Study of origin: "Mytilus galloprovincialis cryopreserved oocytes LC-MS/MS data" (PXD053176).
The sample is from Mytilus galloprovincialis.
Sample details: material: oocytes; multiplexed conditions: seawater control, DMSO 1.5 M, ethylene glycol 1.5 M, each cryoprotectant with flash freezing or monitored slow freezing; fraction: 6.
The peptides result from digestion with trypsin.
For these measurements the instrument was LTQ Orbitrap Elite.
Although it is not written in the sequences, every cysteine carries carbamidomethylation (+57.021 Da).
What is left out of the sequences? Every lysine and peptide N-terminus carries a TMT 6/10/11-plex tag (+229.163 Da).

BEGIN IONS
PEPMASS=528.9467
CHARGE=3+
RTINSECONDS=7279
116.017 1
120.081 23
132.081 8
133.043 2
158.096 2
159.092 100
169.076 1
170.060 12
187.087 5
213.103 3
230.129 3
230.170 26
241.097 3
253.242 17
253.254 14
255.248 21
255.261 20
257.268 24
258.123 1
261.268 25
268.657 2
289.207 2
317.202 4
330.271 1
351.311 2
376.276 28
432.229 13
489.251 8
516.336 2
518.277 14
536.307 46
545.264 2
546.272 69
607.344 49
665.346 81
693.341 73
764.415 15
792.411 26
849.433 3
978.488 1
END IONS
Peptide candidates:
1. SDGGFVWACK | 99%
Molecular formula: C66[13C]8H111N15[15N]2O19S; Calculated mass: 1583.8172 Da; Precursor error: +0.7 ppm; Order not fixed by the main ion series: none
Marked peaks:
ion	m/z
y(1)	376.276
y(2)	536.307
y(2)(2+)	268.657
y(3)	607.344
b(1)	317.202
b(2)	432.229
b(3)	489.251
b(4)	546.272
b(5)	693.341
b(6)	792.411
b(7)	978.488
a(1)	289.207
a(4)	518.277
a(5)	665.346
a(6)	764.415
WA-28 internal	230.129
WA internal	258.123
immonium F	120.081
immonium C(cam)	133.043
immonium W	159.092
intact tag	230.170